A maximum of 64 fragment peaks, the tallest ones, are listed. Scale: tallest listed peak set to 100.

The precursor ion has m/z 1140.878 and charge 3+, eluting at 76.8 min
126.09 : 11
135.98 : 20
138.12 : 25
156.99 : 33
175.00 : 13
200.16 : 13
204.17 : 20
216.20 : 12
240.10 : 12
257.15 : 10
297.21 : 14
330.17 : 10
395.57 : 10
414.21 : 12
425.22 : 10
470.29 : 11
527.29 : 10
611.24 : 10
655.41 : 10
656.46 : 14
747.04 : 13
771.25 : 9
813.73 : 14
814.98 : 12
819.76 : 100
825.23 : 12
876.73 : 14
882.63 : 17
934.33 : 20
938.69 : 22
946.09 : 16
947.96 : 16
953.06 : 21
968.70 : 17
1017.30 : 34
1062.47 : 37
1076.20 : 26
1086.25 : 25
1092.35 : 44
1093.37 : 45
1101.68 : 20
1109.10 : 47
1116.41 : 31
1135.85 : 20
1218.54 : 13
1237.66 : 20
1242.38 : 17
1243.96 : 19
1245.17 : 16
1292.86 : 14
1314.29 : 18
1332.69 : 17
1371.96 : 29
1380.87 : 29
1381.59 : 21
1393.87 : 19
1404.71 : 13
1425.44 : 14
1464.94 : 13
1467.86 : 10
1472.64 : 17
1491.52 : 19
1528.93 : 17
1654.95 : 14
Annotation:
135.98  immonium Y
414.21  b3
527.29  b4
656.46  b5
934.33  b7
938.69  y8
1017.30  b16++
1062.47  b8 or b26+++
1086.25  b27+++
1242.38  b20++
1292.86  y22-H2O++
1371.96  b22-H2O++
1380.87  b22++
1464.94  b24++
1528.93  b25++
Interpretation: EFHLEYDKLEERPHLPSTFNYNPAQQAF [0.90]
Theoretical neutral mass: 3419.6211 Da | Explained intensity: 25% | Bond coverage: 10 of 27 | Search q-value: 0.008 | Protein: CCR4-NOT transcription complex subunit 2 (Cnot2, Q8C5L3) | Protein positions: 513-540 | Order not shown by the fragments: E1-H3, Y6-D7, K8-P16, S17-N20, Y21-N22, P23-A24, Q26-A27

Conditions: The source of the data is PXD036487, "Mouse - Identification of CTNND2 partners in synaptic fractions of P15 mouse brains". The sample originates from Mus musculus. Sample details: strain: Swiss; material: brain synaptic membrane fraction; time: postnatal day 15. Proteolysis was carried out with trypsin. The mass spectrometer used was Orbitrap Fusion, with HCD as the fragmentation method. Fragment masses are of low resolution, good to about 0.5 m/z.